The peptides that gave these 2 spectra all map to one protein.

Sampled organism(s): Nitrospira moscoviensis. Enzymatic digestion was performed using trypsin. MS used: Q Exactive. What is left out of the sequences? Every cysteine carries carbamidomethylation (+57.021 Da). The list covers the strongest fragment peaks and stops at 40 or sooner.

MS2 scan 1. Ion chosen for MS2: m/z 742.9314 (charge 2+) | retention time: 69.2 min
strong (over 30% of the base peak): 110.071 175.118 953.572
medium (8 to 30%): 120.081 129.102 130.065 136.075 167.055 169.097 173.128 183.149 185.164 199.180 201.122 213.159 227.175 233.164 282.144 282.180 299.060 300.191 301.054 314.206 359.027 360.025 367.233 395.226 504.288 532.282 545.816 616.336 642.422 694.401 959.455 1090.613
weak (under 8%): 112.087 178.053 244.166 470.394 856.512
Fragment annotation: y1+ 175.118; y6+ 642.422; y8+ 856.512; y9+ 953.572; y10+ 1090.613; y10++ 545.816; y13++ 694.401; b3+ 282.144; b4+ 395.226; b5+ 532.282; a4+ 367.233; a5+ 504.288; imm. H 110.071; imm. R-NH3 112.087
Top candidate: PPSIHPVDLVAALR - 99%

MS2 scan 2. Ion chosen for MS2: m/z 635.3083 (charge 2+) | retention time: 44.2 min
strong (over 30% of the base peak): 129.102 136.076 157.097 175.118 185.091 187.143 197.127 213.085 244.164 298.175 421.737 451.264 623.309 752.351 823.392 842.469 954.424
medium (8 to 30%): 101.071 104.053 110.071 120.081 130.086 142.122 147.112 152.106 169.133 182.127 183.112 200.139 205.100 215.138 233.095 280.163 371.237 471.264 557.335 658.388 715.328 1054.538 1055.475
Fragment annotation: y1+ 175.118; y3+ 451.264; y5+ 623.309; y6+ 752.351; y7+ 823.392; y8+ 954.424; y9+ 1055.475; b2+ 215.138; b2-H2O+ 197.127; b3-H2O+ 298.175; a2+ 187.143; int(TM-CO) 205.100; int(TM) 233.095; imm. M 104.053; imm. Y 136.076
Top candidate: LTTMAEGDIYR - 99%
Probably co-isolated: TLPDPSTSVPVR (2+, m/z 634.84): y3+ 371.237; y5+ 557.335; y6+ 658.388; y8+ 842.469

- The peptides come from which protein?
  Putative Helicase (C-terminal) (NITMOv2_2415, A0A0K2GCZ6).

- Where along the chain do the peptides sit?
  PPSIHPVDLVAALR (2-15), LTTMAEGDIYR (567-577).

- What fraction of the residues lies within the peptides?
  They cover 25 of 619 residues (4%).